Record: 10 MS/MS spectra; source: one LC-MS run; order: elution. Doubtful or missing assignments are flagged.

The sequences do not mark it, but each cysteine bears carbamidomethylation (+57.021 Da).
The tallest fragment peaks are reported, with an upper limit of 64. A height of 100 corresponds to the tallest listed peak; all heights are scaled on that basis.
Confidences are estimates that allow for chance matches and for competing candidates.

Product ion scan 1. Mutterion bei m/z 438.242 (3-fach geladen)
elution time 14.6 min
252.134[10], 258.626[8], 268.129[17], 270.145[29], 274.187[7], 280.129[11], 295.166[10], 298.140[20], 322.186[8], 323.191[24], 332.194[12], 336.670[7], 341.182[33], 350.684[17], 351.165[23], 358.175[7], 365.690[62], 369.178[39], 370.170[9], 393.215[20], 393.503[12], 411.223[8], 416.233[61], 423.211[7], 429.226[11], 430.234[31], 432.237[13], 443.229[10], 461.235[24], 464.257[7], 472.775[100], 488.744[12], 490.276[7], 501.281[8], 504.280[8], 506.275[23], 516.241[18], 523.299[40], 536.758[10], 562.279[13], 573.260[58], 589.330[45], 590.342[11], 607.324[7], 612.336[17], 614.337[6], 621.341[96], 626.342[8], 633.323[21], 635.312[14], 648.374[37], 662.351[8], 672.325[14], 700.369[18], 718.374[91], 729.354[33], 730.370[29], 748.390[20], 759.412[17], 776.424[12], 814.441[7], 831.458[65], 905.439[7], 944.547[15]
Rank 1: AN(-17.03)VTLLEKENAK
Confidence: 0.75
Alternatives: none found
Fragment assignments:
268.13,b3
280.13,internal-N(-17.03)VT-H2O
295.17,y5^2
298.14,internal-N(-17.03)VT
332.19,y3
341.18,a4
350.68,y6-H2O^2
351.17,b4-H2O
369.18,b4
411.22,internal-N(-17.03)VTL
416.23,y7^2
432.24,prec-H2O^3
443.23,y4-H2O
461.24,y4
472.78,y8^2
523.30,y9^2
589.33,y5
612.34,y11-H2O^2
621.34,y11^2
700.37,y6-H2O
718.37,y6
831.46,y7
944.55,y8

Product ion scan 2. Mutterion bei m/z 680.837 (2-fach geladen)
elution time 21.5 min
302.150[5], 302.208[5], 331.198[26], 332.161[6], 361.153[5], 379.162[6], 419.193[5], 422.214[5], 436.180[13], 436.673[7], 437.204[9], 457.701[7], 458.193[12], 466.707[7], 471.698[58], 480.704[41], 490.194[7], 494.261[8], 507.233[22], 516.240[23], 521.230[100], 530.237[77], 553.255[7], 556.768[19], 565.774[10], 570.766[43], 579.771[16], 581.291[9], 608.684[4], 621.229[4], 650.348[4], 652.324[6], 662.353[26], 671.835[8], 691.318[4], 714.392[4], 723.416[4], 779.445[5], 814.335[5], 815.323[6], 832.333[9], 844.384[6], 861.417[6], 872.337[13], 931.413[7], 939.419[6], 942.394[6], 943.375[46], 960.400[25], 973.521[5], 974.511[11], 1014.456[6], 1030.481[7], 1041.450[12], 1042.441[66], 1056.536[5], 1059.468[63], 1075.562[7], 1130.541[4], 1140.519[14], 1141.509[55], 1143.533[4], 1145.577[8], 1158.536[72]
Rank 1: QSYQMGHGAVVIA
Confidence: 0.99
Alternatives: none found
Formula: C59H93N17O18S; Calculated monoisotopic mass: 1359.6605 Da; Cleavages seen: 7 of 12; Order taken from the database: Q1-S2, Q4-M5, G6-H7, G8-A9, I12-A13
Fragment assignments:
302.21,y3
361.15,b3-H2O
379.16,b3
436.18,b8-H2O^2
436.67,b8-NH3^2
471.70,b9-H2O^2
480.70,b9^2
490.19,b4-NH3
521.23,b10-H2O^2
530.24,b10^2
570.77,b11-H2O^2
579.77,b11^2
621.23,b5-NH3
671.84,prec-H2O^2
723.42,y8
814.34,b7-H2O
832.33,b7
872.34,b8-NH3
942.39,b9-H2O
943.38,b9-NH3
960.40,b9
1041.45,b10-H2O
1042.44,b10-NH3
1059.47,b10
1130.54,a11
1140.52,b11-H2O
1141.51,b11-NH3
1145.58,y11
1158.54,b11

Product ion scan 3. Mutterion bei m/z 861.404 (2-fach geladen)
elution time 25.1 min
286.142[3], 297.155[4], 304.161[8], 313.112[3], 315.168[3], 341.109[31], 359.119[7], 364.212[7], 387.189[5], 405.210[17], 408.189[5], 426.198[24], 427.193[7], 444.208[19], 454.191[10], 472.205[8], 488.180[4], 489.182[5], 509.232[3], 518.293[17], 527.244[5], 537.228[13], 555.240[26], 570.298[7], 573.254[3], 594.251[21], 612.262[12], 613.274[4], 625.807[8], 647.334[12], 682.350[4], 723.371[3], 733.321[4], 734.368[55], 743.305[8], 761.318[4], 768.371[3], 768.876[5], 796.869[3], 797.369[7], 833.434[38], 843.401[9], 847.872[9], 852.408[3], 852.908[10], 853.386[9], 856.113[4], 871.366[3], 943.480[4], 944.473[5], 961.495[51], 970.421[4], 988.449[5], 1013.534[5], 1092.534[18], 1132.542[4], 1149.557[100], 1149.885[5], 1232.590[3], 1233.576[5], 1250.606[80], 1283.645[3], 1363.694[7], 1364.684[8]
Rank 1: EGN(+0.98)GLTGMQVSELTER
Confidence: 0.95
Alternatives: none found
Formula: C69H116N20O29S; Calculated monoisotopic mass: 1720.7938 Da; Cleavages seen: 12 of 15; Order taken from the database: E1-G2, N3-G4, E15-R16
Fragment assignments:
286.14,internal-N(+0.98)GL
297.16,internal-QVS-H2O
304.16,y2
315.17,internal-QVS
341.11,b4-H2O
359.12,b4
387.19,internal-N(+0.98)GLT
405.21,y3
444.21,a5
454.19,b5-H2O
472.21,b5
518.29,y4
555.24,b6-H2O
573.25,b6
612.26,b7-H2O
625.81,y11^2
647.33,y5
682.35,y12^2
733.32,a8
734.37,y6
743.31,b8-H2O
761.32,b8
768.37,y14^2
768.88,y14^2+i
833.43,y7
852.41,prec-H2O^2
871.37,b9-H2O
943.48,y8-H2O
944.47,y8-NH3
961.50,y8
970.42,b10-H2O
988.45,b10
1092.53,y9
1132.54,y10-NH3
1149.56,y10
1232.59,y11-H2O
1233.58,y11-NH3
1250.61,y11
1363.69,y12

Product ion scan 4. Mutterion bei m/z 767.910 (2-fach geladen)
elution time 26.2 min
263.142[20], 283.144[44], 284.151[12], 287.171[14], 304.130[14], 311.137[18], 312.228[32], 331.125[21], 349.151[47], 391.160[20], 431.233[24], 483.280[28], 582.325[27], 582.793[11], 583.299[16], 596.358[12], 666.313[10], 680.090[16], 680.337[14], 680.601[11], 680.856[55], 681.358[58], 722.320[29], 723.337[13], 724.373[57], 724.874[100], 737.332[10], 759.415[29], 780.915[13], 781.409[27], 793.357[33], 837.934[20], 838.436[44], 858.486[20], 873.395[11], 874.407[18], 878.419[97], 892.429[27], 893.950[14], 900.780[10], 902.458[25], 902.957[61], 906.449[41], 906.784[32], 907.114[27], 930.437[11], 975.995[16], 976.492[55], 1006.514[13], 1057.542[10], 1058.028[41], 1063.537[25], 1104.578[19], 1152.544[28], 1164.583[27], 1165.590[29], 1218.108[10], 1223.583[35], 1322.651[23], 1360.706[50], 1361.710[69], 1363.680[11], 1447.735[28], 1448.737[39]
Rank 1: VIVAGAENNHVPALM
Confidence: 0.70
Alternatives: none found
Fragment assignments:
263.14,y2
312.23,b3
431.23,y4
781.41,y7
878.42,y8-NH3
1104.58,b11
1152.54,y11
1223.58,y12
1322.65,y13

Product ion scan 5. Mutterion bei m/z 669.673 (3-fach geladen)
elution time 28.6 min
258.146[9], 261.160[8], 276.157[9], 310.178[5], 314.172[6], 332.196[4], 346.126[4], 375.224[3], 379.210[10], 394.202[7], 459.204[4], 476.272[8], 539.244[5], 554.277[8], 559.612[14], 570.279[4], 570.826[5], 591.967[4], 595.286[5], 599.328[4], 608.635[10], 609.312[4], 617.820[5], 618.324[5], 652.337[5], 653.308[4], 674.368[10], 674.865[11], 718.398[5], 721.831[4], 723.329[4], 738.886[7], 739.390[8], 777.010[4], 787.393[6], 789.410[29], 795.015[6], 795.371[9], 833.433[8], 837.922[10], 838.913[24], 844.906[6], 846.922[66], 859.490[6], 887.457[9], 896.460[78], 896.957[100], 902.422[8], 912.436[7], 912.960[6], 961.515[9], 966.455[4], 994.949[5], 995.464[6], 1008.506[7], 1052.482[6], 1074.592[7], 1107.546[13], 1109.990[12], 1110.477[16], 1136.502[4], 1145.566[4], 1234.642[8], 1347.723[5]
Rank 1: DVVDTELCLKDLETVEK picked at isotope +1
Confidence: 0.99
Alternatives: none found
Formula: C85H144N20O33S; Calculated monoisotopic mass: 2004.9925 Da; Cleavages seen: 12 of 16; Order taken from the database: D1-V2, C8-L9, L12-E13, E16-K17
Fragment assignments:
258.15,y2-H2O
276.16,y2
314.17,b3
346.13,internal-DTE
375.22,y3
476.27,y4
609.31,y10-NH3^2
617.82,y10^2
618.32,y10^2+i
674.37,y11^2
674.87,y11^2+i
718.40,y6
738.89,y12^2
739.39,y12^2+i
789.41,y13^2
833.43,y7
837.92,y14-H2O^2
846.92,y14^2
887.46,y15-H2O^2
896.46,y15^2
896.96,y15^2+i
961.52,y8
1234.64,y10
1347.72,y11

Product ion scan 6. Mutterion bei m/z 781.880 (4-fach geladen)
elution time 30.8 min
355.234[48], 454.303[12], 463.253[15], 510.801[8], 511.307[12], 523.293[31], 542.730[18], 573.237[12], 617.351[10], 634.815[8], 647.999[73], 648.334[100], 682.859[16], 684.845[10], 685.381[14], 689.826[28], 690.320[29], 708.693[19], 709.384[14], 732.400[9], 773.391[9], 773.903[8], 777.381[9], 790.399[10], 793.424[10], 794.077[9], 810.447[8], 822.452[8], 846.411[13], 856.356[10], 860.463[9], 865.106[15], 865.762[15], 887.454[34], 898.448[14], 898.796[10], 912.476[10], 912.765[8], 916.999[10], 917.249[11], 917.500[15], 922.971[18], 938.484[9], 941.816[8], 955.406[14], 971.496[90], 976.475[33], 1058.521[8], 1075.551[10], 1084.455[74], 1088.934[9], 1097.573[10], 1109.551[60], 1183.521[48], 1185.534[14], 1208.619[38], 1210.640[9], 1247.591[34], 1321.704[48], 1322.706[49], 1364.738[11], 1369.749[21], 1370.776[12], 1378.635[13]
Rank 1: GVGSEHSDSVEVPAGMSEPLDAEKLIDEVK
Confidence: 0.90
Alternatives: none found
Formula: C132H214N34O51S; Calculated monoisotopic mass: 3123.4918 Da; Cleavages seen: 8 of 29; Order taken from the database: G1-S9, G15-M16, S17-E18, P19-K30
Fragment assignments:
542.73,b11^2
573.24,internal-PAGMSE
648.00,y18^3
648.33,y18^3+i
685.38,y12^2
777.38,prec-H2O^4
793.42,y14^2
856.36,b9
887.45,y16^2
922.97,y17^2
955.41,b10
971.50,y18^2
1084.46,b11
1183.52,b12
1369.75,y12

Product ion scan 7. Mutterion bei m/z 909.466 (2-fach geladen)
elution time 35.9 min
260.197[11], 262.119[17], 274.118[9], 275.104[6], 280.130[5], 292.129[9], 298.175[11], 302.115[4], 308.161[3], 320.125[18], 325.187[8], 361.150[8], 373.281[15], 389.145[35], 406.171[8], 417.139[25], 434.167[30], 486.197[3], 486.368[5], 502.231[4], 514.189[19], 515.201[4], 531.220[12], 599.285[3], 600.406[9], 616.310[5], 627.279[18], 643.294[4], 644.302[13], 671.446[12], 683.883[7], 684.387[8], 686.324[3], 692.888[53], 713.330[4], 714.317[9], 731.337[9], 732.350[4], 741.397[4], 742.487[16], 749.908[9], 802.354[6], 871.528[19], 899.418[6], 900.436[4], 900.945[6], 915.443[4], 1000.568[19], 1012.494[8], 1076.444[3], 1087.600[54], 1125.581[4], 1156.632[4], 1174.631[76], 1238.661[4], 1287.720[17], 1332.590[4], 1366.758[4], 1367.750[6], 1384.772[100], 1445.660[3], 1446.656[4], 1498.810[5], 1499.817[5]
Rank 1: N(+0.98)GFNPLSSEEAANILIK
Confidence: 0.85
Alternatives: none found
Formula: C80H128N20O28; Calculated monoisotopic mass: 1816.9207 Da; Cleavages seen: 13 of 16; Order taken from the database: N1-F3, I16-K17
Fragment assignments:
260.20,y2
262.12,internal-FN
292.13,a3
298.18,internal-PLS
302.12,b3-H2O
320.13,b3
325.19,internal-NPL
373.28,y3
406.17,a4
417.14,b4-NH3
434.17,b4
486.37,y4
514.19,b5-NH3
531.22,b5
600.41,y5
616.31,a6
627.28,b6-NH3
643.29,internal-PLSSEE
644.30,b6
671.45,y6
683.88,y13-H2O^2
684.39,y13-H2O^2+i
692.89,y13^2
713.33,b7-H2O
714.32,b7-NH3
731.34,b7
741.40,y14-NH3^2
742.49,y7
749.91,y14^2
871.53,y8
1000.57,y9
1076.44,b10
1087.60,y10
1156.63,y11-H2O
1174.63,y11
1287.72,y12
1366.76,y13-H2O
1367.75,y13-NH3
1384.77,y13
1445.66,b14
1446.66,b14+i
1498.81,y14
1499.82,y14+i

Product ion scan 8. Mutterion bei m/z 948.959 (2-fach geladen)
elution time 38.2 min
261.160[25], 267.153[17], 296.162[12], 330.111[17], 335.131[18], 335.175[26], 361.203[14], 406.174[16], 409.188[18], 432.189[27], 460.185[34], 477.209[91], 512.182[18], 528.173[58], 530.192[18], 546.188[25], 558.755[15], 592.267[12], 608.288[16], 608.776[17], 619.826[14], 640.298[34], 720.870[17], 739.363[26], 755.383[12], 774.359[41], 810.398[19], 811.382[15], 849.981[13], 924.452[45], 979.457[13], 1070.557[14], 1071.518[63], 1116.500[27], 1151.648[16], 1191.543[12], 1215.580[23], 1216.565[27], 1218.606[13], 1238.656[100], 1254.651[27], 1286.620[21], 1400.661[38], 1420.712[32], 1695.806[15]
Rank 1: AAGYNPPTTQDVANFFIA
Confidence: 0.90
Alternatives: none found
Formula: C87H125N21O27; Calculated monoisotopic mass: 1895.9054 Da; Cleavages seen: 5 of 17; Order taken from the database: A1-N5, P6-D11, F15-A18
Fragment assignments:
296.16,internal-PPT
406.17,internal-AGYN
409.19,internal-NFF
432.19,internal-GYNP
460.19,b5-NH3
477.21,b5
640.30,internal-PPTTQD
1116.50,b11
1215.58,b12
1286.62,b13
1400.66,b14
1420.71,y13

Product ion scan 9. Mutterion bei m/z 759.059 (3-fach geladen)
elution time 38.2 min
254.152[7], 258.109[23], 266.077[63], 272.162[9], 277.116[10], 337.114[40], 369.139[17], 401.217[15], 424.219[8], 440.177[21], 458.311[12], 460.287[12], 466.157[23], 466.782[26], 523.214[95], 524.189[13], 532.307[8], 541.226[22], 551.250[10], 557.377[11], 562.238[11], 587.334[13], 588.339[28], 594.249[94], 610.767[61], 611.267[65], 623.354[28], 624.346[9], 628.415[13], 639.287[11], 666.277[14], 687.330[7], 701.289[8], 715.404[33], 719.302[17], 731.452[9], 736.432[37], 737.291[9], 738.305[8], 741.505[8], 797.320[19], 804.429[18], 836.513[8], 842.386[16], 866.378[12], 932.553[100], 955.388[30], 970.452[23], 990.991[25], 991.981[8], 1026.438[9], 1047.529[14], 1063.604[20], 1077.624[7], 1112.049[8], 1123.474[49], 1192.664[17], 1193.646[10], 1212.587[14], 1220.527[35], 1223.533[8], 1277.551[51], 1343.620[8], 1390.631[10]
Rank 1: IDLGADEQQLEMPVLYTIAR
Confidence: 0.90
Alternatives: none found
Formula: C100H163N25O33S; Calculated monoisotopic mass: 2274.1566 Da; Cleavages seen: 7 of 19; Order taken from the database: I1-Q8, L10-E11, P13-V14, T17-R20
Fragment assignments:
460.29,y4
466.78,y8^2
532.31,y9^2
623.35,y5
736.43,y6
842.39,b8
932.55,y8
970.45,b9
1063.60,y9
1212.59,b11
1343.62,b12

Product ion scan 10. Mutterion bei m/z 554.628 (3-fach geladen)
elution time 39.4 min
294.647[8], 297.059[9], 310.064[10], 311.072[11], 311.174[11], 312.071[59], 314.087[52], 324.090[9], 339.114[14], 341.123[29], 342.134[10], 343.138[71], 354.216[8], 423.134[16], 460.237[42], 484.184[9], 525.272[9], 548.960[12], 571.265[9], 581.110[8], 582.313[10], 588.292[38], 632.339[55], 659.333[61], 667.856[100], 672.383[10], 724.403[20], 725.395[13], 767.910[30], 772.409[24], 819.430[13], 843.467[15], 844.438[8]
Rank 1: FTGASLLEALAQGPMR
Confidence: 0.90
Alternatives: none found
Formula: C73H120N20O22S; Calculated monoisotopic mass: 1660.8607 Da; Cleavages seen: 5 of 15; Order taken from the database: F1-E8, G13-R16
Fragment assignments:
294.65,y5^2
460.24,y4
548.96,prec-NH3^3
571.27,y5-NH3
588.29,y5
659.33,y6
672.38,b7-H2O
772.41,y7
819.43,b8
843.47,y8

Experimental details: The sample derives from Myxococcus xanthus DK 1622. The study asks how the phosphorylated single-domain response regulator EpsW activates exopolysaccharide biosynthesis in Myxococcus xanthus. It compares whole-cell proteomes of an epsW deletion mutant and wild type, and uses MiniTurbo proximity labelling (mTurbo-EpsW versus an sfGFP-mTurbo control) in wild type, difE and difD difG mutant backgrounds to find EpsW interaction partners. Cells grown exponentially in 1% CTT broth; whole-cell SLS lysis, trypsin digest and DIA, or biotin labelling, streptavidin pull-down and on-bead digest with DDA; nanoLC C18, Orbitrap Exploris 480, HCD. Conditions of this sample: strain: DK1622 background; material: cells. Protease used: trypsin. Note that the data were acquired on Orbitrap Exploris 480 with HCD fragmentation.